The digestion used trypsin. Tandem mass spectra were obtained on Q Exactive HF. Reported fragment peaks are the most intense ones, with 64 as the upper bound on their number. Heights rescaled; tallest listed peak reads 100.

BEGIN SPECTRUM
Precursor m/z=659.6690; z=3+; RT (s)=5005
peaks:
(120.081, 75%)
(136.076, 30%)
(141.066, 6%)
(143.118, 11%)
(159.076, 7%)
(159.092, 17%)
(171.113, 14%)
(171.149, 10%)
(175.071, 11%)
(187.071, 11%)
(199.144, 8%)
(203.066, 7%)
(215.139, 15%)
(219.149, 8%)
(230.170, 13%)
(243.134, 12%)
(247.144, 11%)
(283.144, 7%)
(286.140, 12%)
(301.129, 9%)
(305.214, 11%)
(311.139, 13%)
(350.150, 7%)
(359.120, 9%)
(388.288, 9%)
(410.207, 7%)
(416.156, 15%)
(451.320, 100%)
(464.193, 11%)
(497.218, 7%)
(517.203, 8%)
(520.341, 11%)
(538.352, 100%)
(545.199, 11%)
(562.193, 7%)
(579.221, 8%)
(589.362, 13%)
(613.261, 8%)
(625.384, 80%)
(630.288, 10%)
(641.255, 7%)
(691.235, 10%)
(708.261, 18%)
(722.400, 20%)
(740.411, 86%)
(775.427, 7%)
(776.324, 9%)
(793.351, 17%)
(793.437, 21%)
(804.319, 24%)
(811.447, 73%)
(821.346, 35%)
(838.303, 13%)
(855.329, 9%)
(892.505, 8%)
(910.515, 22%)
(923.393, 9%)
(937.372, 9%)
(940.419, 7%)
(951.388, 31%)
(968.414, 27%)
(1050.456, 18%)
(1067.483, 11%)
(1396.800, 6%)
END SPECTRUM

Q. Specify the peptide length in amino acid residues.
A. Length: 14 residues.

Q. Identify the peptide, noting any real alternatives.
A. IEDNWYFVVADSSK(+304.21)
Match confidence: 99%

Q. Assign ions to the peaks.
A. 120.081 is imm. F, 136.076 is imm. Y, 143.118 is internal VA-CO, 159.076 is internal AD-CO, 159.092 is imm. W, 171.113 is internal VA, 171.149 is internal VV-CO, 175.071 is internal SS, 187.071 is internal AD, 199.144 is internal VV, 203.066 is internal DS, 215.139 is a2, 219.149 is internal FV-CO, 243.134 is b2, 247.144 is internal FV, 283.144 is internal YF-CO, 286.140 is internal VAD, 301.129 is internal NW, 305.214 is whole tag, 311.139 is internal YF, 350.150 is internal WY, 359.120 is internal EDN, 410.207 is internal YFV, 416.156 is internal DNW, 451.320 is y1, 464.193 is internal NWY, 497.218 is internal WYF, 520.341 is y2-H2O, 538.352 is y2, 545.199 is internal EDNW, 579.221 is internal DNWY, 625.384 is y3, 641.255 is b5-NH3, 722.400 is y4-H2O, 740.411 is y4, 793.351 is a6, 793.437 is y5-H2O, 804.319 is b6-NH3, 811.447 is y5, 821.346 is b6, 892.505 is y6-H2O, 910.515 is y6, 940.419 is a7, 951.388 is b7-NH3, 968.414 is b7, 1050.456 is b8-NH3, 1067.483 is b8

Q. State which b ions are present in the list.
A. b2, b6, b7 and b8.

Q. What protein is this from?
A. Leucine-rich glioma-inactivated protein 1 (Lgi1, Q8K4Y5), residues 340 to 353.